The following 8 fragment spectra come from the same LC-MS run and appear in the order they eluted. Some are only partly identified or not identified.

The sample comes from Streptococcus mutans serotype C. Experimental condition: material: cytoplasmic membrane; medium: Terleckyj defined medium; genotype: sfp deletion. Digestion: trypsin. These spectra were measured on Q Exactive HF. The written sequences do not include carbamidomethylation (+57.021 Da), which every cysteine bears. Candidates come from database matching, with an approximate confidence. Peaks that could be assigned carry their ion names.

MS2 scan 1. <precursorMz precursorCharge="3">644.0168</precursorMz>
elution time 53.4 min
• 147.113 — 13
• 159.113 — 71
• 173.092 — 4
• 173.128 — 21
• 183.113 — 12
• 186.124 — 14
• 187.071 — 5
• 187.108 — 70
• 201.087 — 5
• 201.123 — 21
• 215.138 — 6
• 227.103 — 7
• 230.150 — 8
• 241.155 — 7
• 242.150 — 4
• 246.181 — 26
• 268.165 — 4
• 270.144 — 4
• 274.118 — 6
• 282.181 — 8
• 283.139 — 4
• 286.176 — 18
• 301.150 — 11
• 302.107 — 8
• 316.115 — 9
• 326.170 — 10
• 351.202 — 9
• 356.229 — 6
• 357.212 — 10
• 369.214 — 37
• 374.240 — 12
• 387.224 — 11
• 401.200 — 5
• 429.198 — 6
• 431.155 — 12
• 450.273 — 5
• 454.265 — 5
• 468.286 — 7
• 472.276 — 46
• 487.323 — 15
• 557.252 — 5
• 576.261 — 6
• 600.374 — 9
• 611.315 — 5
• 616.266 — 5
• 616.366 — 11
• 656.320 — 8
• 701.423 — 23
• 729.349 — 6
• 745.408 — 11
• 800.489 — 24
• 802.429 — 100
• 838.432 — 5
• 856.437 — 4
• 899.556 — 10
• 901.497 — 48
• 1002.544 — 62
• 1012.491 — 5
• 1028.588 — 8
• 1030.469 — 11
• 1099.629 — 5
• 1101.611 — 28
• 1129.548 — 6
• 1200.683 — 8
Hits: not identified
Some peaks fit a peptide that may have been co-isolated: SVVTVGEEIQVK, charge 2, m/z 644.36; its peaks: y1 147.113, b2 187.108, y2 246.181, b3 286.176, y3 374.240, b4 387.224, y4 487.323, y5 616.366, y6 745.408, y7 802.429, y8 901.497, y9 1002.544, y10 1101.611, y11 1200.683

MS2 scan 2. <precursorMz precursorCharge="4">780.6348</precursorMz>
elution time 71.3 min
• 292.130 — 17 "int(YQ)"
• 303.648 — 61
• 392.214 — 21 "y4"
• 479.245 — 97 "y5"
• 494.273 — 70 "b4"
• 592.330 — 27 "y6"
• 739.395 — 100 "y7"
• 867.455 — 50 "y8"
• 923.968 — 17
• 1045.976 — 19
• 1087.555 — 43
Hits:
1) KDIHPEYRPVVFM[+15.9949]DTSTGYQFLSGSTK (90%)
Modified residues: oxidation on M13 | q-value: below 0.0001 | Order not fixed by the main ion series: K1-H4, P5-Y19, G24-K27

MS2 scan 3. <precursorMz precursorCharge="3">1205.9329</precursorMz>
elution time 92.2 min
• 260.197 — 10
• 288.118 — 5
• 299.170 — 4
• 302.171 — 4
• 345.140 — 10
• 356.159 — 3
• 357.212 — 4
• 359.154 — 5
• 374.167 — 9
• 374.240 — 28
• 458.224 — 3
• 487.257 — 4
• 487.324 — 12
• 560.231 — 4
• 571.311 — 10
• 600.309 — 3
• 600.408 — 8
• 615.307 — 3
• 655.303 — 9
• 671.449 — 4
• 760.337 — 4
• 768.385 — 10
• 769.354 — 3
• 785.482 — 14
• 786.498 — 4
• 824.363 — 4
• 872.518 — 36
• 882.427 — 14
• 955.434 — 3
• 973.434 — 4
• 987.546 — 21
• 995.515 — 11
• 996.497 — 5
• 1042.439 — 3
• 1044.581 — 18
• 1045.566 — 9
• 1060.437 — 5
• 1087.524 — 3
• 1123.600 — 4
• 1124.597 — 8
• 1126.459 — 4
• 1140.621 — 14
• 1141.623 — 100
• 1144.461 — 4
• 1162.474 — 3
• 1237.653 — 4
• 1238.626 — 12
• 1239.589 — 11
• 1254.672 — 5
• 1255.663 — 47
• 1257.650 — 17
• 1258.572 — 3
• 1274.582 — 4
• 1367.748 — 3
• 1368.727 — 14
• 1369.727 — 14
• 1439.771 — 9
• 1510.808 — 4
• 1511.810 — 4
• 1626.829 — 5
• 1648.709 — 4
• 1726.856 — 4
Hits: no peptide assigned

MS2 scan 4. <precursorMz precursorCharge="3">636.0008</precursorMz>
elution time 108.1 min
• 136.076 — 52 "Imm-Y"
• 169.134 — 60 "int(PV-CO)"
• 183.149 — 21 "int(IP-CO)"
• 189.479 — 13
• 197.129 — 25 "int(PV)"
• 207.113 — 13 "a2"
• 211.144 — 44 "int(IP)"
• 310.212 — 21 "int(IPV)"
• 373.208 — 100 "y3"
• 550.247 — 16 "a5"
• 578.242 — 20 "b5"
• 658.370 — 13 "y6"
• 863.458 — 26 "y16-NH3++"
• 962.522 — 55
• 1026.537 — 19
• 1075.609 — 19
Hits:
1) YADDIPVVFEVTAIPEK (60%)

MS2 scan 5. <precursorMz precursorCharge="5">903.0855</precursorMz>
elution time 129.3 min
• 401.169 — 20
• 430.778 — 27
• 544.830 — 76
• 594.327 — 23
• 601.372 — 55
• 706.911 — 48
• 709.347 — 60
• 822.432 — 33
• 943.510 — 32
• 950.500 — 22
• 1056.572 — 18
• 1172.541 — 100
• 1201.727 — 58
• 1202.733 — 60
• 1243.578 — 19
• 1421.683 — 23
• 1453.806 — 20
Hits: none found

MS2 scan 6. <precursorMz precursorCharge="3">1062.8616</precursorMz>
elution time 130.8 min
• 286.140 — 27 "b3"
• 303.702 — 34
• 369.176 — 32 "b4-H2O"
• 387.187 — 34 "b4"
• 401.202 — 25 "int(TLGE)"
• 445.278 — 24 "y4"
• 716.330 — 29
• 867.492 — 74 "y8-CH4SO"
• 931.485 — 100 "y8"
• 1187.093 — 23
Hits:
1) AVDTLGEEAAAVFDAHLM[+15.9949]VLADPEM[+15.9949]IGQIK (60%)

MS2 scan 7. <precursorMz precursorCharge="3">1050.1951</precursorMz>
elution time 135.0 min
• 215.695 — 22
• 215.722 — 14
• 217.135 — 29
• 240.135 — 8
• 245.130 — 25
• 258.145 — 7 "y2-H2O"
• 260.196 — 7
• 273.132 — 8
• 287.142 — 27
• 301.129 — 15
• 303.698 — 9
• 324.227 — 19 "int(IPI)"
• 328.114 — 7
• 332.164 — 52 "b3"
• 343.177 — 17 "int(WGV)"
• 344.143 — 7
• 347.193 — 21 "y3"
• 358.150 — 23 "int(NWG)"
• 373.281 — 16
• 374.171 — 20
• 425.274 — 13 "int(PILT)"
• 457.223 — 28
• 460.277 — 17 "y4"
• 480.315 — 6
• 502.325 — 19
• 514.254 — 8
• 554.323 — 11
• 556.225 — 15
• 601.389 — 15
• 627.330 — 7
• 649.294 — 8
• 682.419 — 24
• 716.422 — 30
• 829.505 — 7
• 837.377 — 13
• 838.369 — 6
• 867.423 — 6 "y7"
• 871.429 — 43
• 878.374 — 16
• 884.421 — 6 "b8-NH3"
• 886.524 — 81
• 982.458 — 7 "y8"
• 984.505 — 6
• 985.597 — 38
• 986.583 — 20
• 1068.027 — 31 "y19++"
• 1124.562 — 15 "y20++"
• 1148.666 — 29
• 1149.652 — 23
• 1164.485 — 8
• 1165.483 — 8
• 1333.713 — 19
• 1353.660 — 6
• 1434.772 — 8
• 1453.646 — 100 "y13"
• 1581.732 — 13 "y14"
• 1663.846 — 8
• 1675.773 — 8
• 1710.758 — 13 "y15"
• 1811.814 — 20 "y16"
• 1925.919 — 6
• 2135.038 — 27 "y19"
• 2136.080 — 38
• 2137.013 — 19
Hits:
1) SLMINWGVIPILTEKPASTDDMFEIAEK (90%)
Modified residues: none | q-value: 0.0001 | Order not fixed by the main ion series: S1-M3, I4-V8, P10-L12, P16-D20, M22-E24, A26-K28

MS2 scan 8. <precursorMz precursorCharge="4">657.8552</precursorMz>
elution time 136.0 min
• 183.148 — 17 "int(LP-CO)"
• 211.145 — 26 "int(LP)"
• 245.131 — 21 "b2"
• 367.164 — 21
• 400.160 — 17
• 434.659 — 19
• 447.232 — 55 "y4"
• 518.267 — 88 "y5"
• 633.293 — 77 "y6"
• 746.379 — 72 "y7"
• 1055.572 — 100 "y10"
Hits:
1) LMVYTGAAGIDPATVLPLVIDAGTNR (60%)